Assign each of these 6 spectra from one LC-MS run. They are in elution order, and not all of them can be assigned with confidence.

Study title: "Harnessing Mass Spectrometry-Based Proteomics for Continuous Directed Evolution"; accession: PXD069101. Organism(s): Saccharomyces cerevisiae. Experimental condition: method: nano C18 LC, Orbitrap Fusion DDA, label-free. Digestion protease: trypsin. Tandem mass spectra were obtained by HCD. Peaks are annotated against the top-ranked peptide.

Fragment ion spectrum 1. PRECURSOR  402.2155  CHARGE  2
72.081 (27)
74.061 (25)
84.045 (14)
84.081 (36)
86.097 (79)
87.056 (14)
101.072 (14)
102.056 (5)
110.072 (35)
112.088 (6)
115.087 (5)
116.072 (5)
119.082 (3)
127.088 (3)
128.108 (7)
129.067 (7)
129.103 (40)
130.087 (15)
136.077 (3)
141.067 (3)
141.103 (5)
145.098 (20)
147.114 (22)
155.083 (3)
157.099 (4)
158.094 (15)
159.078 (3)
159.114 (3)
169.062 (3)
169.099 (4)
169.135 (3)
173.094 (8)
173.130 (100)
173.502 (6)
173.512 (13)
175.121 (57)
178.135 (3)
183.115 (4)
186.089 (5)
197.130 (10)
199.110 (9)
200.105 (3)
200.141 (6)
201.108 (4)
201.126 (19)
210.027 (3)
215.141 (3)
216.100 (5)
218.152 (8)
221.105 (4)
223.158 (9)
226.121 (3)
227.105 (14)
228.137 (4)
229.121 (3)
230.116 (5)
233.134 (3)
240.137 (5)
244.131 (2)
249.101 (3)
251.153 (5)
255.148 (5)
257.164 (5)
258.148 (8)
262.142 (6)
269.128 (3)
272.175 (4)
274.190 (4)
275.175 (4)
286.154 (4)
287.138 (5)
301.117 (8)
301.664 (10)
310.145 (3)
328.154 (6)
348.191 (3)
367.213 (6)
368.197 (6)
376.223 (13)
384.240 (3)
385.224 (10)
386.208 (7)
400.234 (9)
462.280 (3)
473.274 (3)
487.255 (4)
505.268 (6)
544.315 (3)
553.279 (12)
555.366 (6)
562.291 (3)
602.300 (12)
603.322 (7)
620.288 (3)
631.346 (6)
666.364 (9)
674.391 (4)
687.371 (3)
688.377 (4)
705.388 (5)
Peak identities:
* 86.10 = L/I immonium
* 129.10 = y1-H2O
* 84.08 = K-NH3 immonium
* 74.06 = a1
* 147.11 = y1
* 145.10 = a2
* 201.13 = y2-NH3
* 130.09 = y1-NH3
* 87.06 = N immonium
* 173.09 = b2
* 218.15 = y2
* 301.12 = internal-ADN
* 631.35 = y6
* 200.14 = y2-H2O
* 226.12 = b3-H2O
* 155.08 = b2-H2O
* 244.13 = b3
Best match: TAADNIAK, 0.30
Observed mass: 802.416 Da

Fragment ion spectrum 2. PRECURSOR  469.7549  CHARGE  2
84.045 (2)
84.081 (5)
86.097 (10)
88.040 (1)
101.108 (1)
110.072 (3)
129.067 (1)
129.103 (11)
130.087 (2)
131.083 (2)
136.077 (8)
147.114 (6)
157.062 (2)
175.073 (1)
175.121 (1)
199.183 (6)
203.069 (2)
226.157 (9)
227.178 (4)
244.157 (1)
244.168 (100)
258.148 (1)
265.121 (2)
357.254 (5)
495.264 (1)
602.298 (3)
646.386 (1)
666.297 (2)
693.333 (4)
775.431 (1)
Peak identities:
* 129.10 = y1-H2O
* 86.10 = L/I immonium
* 136.08 = Y immonium
* 147.11 = y1
* 84.08 = K-NH3 immonium
* 130.09 = y1-NH3
* 265.12 = a2
* 84.05 = E-H2O immonium
* 646.39 = y5
* 101.11 = K immonium
* 258.15 = y2-H2O
* 775.43 = y6
Best match: YEELKEK, 0.60
Observed mass: 937.495 Da

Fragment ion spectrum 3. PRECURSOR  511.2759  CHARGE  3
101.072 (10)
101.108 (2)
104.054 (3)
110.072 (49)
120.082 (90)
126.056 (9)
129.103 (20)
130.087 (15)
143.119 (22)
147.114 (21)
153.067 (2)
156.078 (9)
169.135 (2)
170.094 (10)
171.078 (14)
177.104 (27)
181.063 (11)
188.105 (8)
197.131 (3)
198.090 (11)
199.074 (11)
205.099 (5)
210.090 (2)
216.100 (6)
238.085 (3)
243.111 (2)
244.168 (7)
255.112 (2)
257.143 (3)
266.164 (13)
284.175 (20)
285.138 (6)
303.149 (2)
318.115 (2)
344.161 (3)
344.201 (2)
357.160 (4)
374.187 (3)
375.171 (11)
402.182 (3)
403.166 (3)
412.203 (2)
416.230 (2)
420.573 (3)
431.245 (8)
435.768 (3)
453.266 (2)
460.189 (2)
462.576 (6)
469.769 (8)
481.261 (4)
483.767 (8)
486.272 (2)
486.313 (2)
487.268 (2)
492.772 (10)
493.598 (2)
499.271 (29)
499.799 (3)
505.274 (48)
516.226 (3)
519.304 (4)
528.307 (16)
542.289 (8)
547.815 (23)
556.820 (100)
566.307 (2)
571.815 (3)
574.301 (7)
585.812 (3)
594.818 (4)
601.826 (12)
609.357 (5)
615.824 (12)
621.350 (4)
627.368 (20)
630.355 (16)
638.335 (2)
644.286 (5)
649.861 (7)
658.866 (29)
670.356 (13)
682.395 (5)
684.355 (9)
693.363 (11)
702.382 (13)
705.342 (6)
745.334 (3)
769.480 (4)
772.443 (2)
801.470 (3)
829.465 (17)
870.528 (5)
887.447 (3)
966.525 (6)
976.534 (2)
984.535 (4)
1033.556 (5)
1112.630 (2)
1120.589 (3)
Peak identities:
* 556.82 = y10++
* 120.08 = F immonium
* 110.07 = H immonium
* 505.27 = precursor-H2O+++
* 658.87 = y12++
* 177.10 = internal-GF-CO
* 547.82 = y10-H2O++
* 147.11 = y1
* 284.18 = y2
* 627.37 = y5
* 129.10 = y1-H2O
* 630.36 = y11++
* 528.31 = y9++
* 130.09 = y1-NH3
* 702.38 = y13++
* 266.16 = y2-H2O
* 615.82 = b12-H2O++
* 693.36 = b13++
* 199.07 = b2-NH3
* 198.09 = b2-H2O
* 101.07 = a1
* 684.36 = b13-H2O++
* 542.29 = b11-H2O++
* 431.25 = y3
* 188.11 = a2
* 649.86 = y12-H2O++
* 244.17 = internal-TK[Methyl]
* 285.14 = internal-FH
* 216.10 = b2
* 205.10 = internal-GF
* 870.53 = y7
* 644.29 = b7-H2O
* 769.48 = y6
* 481.26 = internal-PVFH
* 621.35 = y11-H2O++
* 519.30 = y9-H2O++
* 197.13 = internal-PV
* 420.57 = y11+++
* 887.45 = b9-H2O
* 499.80 = y8++
* 344.16 = internal-GGQT
* 402.18 = b4-H2O
* 745.33 = b8-H2O
* 435.77 = y7++
* 403.17 = b4-NH3
* 516.23 = b6-H2O
* 257.14 = internal-FH-CO
* 243.11 = internal-GGQ
* 169.14 = internal-PV-CO
* 255.11 = b3-H2O
* 486.31 = internal-K[Methyl]PVF
* 1112.63 = y10
* 101.11 = K immonium
* 460.19 = b5-NH3
* 344.20 = internal-PVF
Best match: QSGFGGQTK[Methyl]PVFHK, 0.90
Monoisotopic mass: 1530.7943 Da; Mass error: +7.5 ppm; Explained intensity: 72%; Source protein: Large ribosomal subunit protein eL42A (RPL42A, P0CX27); Protein positions: 47-60; Observed mass: 1530.806 Da

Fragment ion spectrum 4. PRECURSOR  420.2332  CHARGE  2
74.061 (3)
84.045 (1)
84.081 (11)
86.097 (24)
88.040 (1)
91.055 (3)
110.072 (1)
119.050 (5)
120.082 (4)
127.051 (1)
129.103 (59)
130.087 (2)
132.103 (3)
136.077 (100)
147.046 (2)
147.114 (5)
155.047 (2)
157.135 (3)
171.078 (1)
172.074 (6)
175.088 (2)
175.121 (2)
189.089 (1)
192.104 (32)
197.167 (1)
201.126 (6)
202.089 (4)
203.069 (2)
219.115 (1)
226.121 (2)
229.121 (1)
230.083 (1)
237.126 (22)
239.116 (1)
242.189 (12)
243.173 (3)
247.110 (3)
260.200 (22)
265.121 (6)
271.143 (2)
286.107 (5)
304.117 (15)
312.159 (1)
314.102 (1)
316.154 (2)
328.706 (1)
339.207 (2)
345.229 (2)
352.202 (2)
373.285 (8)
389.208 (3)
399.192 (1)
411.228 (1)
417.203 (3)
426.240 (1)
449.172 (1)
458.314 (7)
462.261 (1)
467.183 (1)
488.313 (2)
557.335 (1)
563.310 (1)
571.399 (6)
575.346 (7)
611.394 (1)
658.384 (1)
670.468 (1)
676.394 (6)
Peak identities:
* 136.08 = Y immonium
* 86.10 = L/I immonium
* 237.13 = a2
* 260.20 = y2
* 304.12 = internal-TSD
* 242.19 = y2-H2O
* 84.08 = K-NH3 immonium
* 373.29 = y3
* 575.35 = y5
* 676.39 = y6
* 265.12 = b2
* 201.13 = internal-DL-CO
* 286.11 = internal-TSD-H2O
* 132.10 = y1
* 243.17 = y2-NH3
* 417.20 = internal-TSDL
* 74.06 = T immonium
* 247.11 = b2-H2O
* 316.15 = internal-SDL
* 203.07 = internal-SD
* 488.31 = y4
* 467.18 = b4
* 171.08 = internal-TS-H2O
* 189.09 = internal-TS
* 658.38 = y6-H2O
* 557.34 = y5-H2O
* 411.23 = precursor-H2O++
* 229.12 = internal-DL
* 88.04 = D immonium
* 449.17 = b4-H2O
Best match: YTSDLKI, 0.99
Monoisotopic mass: 838.4436 Da; Mass error: +9.8 ppm; Explained intensity: 62%; Observed mass: 838.452 Da

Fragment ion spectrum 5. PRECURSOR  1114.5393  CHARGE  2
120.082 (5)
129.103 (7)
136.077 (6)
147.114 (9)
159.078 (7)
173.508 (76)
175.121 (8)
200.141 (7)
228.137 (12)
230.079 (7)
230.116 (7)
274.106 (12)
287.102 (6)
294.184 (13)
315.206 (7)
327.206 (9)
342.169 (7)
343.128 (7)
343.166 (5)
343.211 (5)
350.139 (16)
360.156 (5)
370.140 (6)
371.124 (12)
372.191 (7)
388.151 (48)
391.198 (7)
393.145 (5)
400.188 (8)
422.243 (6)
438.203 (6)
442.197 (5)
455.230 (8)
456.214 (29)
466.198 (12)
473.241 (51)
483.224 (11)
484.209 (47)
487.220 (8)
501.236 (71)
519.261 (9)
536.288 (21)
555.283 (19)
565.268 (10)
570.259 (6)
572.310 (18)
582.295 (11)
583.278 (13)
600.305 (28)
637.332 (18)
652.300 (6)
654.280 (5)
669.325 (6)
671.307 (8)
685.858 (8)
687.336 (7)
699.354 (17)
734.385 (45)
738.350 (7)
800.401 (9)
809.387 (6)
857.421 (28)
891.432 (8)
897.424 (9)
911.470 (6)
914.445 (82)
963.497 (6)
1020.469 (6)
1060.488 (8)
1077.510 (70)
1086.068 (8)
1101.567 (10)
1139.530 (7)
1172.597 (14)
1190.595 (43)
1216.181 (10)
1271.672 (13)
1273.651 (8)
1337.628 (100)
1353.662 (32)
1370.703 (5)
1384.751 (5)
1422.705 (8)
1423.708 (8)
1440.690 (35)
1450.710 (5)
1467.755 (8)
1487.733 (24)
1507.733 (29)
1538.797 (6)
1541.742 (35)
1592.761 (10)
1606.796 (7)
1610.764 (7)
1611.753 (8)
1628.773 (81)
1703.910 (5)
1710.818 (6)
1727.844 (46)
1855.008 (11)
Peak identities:
* 1337.63 = y12
* 1507.73 = y14
* 175.12 = y1
* 891.43 = b9
* 1606.80 = y15
* 1139.53 = y10
* 391.20 = y3
* 738.35 = y6
* 809.39 = y7
* 120.08 = F immonium
* 1450.71 = y13
Best match: LSSSSC[Carbamidomethyl]VGLPTC[Carbamidomethyl]GLAFAESER, 0.85
Monoisotopic mass: 2227.0249 Da; Mass error: +17.6 ppm; Explained intensity: 11%; Source protein: Sulfite reductase [NADPH] subunit beta (MET5, P47169); Protein positions: 1295-1315; Observed mass: 2227.064 Da

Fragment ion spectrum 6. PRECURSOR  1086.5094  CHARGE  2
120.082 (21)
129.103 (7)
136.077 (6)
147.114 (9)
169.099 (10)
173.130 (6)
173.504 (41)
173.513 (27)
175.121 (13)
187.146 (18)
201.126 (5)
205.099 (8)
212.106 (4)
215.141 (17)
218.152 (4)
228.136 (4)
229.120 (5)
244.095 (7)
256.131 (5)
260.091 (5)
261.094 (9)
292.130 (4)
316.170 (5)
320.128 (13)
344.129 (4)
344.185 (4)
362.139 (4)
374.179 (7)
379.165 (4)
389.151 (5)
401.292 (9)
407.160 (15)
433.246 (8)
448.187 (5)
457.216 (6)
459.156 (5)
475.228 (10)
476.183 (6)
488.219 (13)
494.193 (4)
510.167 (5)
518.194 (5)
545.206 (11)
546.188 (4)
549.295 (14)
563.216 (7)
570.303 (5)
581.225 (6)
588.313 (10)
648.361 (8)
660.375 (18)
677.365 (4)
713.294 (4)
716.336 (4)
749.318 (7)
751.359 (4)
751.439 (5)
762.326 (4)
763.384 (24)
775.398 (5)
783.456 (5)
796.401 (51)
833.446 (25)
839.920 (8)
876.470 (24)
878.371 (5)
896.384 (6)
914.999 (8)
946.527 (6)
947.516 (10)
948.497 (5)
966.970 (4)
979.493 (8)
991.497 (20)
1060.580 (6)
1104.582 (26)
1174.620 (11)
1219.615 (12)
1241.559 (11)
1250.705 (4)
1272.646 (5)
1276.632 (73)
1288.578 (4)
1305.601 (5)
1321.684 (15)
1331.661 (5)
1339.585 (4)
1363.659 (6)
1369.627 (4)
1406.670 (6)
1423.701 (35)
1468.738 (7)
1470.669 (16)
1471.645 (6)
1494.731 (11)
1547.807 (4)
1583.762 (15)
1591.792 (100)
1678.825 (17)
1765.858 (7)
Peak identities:
* 1591.79 = y15
* 1276.63 = y12
* 796.40 = y15++
* 1423.70 = y13
* 1104.58 = y10
* 763.38 = y7
* 876.47 = y8
* 120.08 = F immonium
* 991.50 = y9
* 660.38 = y6
* 1678.83 = y16
* 407.16 = b4
* 488.22 = internal-PAFGD
* 320.13 = b3
* 175.12 = y1
* 1219.62 = y11
* 1494.73 = y14
* 169.10 = internal-PA
* 401.29 = y3
* 839.92 = y16++
* 205.10 = b2
* 1765.86 = y17
* 749.32 = b8
* 563.22 = b6-H2O
* 1406.67 = y13-NH3
* 896.38 = b9
* 581.23 = b6
* 476.18 = b5-H2O
* 201.13 = internal-DL-CO
* 389.15 = b4-H2O
* 316.17 = internal-PAF
* 229.12 = internal-DL
* 256.13 = internal-SPA
* 878.37 = b9-H2O
* 260.09 = internal-GDS
* 379.17 = a4
* 292.13 = a3
* 494.19 = b5
Best match: FGDSSSPAFGDLDLCGSDLIR, 0.99
Monoisotopic mass: 2170.9841 Da; Mass error: +9.3 ppm; Explained intensity: 55%; Source protein: Methylenetetrahydrofolate reductase 2 (MET13, P53128); Protein positions: 358-378; Observed mass: 2171.004 Da